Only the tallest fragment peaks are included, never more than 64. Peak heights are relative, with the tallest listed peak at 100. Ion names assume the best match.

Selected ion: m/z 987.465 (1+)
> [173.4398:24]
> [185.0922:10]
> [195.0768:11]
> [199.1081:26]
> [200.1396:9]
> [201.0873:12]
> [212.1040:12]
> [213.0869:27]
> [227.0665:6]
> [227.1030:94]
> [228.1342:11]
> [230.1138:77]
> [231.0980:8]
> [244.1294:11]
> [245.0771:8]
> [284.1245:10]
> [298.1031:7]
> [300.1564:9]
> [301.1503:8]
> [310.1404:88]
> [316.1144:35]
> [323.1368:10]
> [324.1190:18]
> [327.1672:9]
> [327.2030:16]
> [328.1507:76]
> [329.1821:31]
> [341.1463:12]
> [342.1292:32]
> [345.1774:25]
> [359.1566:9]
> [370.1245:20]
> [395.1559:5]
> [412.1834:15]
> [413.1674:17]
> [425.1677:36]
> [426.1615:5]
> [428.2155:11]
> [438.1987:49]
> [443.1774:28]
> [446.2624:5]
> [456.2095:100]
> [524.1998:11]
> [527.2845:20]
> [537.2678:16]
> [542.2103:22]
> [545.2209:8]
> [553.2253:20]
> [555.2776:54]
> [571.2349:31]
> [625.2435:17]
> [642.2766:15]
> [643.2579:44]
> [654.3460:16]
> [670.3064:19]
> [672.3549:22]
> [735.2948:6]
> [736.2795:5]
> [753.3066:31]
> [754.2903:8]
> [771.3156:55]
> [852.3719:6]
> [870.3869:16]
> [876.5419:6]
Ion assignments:
201.09: b2
310.14: internal PET-18
316.11: b3
324.12: internal EDP-18
327.20: y3-18
328.15: internal PET
329.18: internal TQV
341.15: internal ETQ-18
342.13: internal EDP
359.16: internal ETQ
395.16: b4-18
413.17: b4
443.18: internal DPET
446.26: y4
456.21: internal PETQ
524.20: b5-18
542.21: b5
555.28: internal PETQV
625.24: b6-18
643.26: b6
654.35: y6-18
672.35: y6
753.31: b7-18
754.29: b7-17
771.32: b7
852.37: b8-18
870.39: b8
Sequence: AEDPETQVV
Certainty: 99%
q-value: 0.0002 | Protein: Talin-1 (TLN1, Q9Y490) | Protein's organism: Homo sapiens | Precursor neutral mass: 986.458 Da | Residues whose order the peaks leave open: A1-E2

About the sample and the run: The sample under study is from Homo sapiens. These are peptides measured without any protease digest. Acquisition instrument: Orbitrap Fusion.